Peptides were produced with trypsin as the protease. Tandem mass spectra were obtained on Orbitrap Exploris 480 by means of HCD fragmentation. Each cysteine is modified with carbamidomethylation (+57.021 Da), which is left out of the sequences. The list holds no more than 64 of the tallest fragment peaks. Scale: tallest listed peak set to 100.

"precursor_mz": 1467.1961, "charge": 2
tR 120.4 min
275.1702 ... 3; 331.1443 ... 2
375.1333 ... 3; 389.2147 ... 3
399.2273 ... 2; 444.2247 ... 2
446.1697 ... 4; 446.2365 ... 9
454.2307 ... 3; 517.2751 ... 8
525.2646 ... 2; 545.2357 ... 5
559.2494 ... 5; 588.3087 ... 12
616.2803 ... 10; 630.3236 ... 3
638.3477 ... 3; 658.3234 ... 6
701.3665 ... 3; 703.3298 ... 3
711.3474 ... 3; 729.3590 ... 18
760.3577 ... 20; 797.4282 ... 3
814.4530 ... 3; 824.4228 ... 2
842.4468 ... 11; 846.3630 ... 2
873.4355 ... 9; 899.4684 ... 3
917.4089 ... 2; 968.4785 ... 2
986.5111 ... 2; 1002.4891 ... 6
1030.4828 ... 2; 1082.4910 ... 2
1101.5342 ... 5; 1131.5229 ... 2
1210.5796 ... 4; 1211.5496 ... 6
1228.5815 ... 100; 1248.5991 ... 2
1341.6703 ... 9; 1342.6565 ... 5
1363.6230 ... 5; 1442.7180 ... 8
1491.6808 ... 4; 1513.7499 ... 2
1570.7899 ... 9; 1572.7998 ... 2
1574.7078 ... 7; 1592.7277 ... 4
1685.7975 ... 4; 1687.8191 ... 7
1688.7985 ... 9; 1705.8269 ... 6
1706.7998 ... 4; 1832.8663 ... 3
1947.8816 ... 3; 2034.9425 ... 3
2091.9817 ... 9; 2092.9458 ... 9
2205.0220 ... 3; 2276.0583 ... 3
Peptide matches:
1) IGIDCVALGSDFDGATIPEEIGDAAGNQK: 99%
Mods: only the fixed ones
Formula: C124H197N33O47S
Calculated monoisotopic mass: 2932.3760 Da
Stretches of unproven order: I1-D4, Q28-K29
Ion assignments: 275.1702 [y(2)] | 331.1443 [internal-CVA] | 375.1333 [internal-DCV] | 389.2147 [y(3)] | 399.2273 [b(4)] | 444.2247 [internal-CVAL] | 446.1697 [internal-GIDC] | 446.2365 [y(4)] | 517.2751 [y(5)] | 559.2494 [b(5)] | 588.3087 [y(6)] | 658.3234 [b(6)] | 701.3665 [a(7)] | 703.3298 [y(7)] | 711.3474 [b(7)-H2O] | 729.3590 [b(7)] | 760.3577 [y(8)] | 814.4530 [a(8)] | 824.4228 [b(8)-H2O] | 842.4468 [b(8)] | 873.4355 [y(9)] | 899.4684 [b(9)] | 968.4785 [b(10)-H2O] | 986.5111 [b(10)] | 1002.4891 [y(10)] | 1101.5342 [b(11)] | 1131.5229 [y(11)] | 1210.5796 [y(12)-H2O] | 1211.5496 [y(12)-NH3] | 1228.5815 [y(12)] | 1248.5991 [b(12)] | 1341.6703 [y(13)] | 1363.6230 [b(13)] | 1442.7180 [y(14)] | 1491.6808 [b(15)] | 1513.7499 [y(15)] | 1570.7899 [y(16)] | 1574.7078 [b(16)-H2O] | 1592.7277 [b(16)] | 1685.7975 [y(17)] | 1687.8191 [b(17)-H2O] | 1705.8269 [b(17)] | 1832.8663 [y(18)] | 1947.8816 [y(19)] | 2034.9425 [y(20)] | 2091.9817 [y(21)] | 2205.0220 [y(22)] | 2276.0583 [y(23)]